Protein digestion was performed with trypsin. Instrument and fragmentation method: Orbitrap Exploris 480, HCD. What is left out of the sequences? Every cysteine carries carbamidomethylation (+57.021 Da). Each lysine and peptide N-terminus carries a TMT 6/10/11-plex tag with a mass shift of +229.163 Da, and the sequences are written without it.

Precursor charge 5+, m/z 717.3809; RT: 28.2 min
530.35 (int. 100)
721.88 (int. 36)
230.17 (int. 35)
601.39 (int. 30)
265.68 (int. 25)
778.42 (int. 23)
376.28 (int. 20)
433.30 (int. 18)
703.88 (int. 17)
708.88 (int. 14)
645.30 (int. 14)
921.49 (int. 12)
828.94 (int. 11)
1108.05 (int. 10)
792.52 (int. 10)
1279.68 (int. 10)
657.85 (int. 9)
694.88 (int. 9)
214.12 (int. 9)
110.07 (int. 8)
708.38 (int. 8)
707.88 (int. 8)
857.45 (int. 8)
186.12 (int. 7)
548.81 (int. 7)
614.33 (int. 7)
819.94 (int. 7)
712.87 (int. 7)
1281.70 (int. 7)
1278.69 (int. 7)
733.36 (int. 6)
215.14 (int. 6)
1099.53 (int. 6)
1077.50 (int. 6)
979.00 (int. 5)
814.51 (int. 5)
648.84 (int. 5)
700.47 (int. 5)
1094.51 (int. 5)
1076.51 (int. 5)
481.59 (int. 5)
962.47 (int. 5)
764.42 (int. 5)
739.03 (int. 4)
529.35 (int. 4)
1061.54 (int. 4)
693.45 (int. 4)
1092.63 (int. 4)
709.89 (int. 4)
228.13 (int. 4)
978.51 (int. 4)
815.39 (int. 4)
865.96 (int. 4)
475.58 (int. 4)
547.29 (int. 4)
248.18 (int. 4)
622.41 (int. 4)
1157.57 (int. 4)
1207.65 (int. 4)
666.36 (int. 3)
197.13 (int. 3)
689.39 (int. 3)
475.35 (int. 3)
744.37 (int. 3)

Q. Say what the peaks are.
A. 376.28 is y1, 433.30 is y2, 530.35 is y3, 265.68 is y3 2+, 601.39 is y4, 814.51 is y6, 548.81 is b5 2+, 614.33 is b6 2+, 657.85 is b7 2+, 721.88 is b8 2+, 481.59 is b8 3+, 778.42 is b9 2+, 828.94 is b10 2+, 857.45 is b11 2+, 921.49 is b12 2+, 978.51 is b13 2+, 1108.05 is b16 2+, 739.03 is b16 3+, 1157.57 is b17 2+, 648.84 is b7-H2O 2+, 712.87 is b8-H2O 2+, 819.94 is b10-H2O 2+, 1099.53 is b16-NH3 2+, 186.12 is int VN-CO, 197.13 is int LT-H2O, 214.12 is int VN, 215.14 is int LT, 228.13 is int IN, 110.07 is H immonium, 230.17 is tag ion

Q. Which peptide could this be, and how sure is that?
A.
  NHKEEMSQLTGQNSGDVNVEINVAPGK - secure

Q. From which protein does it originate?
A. Keratin, type I cytoskeletal 9 (KRT9, P35527), residues 291 to 317.

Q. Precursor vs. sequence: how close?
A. Compared with the calculated m/z (717.3816), the error amounts to -1.0 ppm.

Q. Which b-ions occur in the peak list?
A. b5, b6, b7, b8, b9, b10, b11, b12, b13, b16 and b17.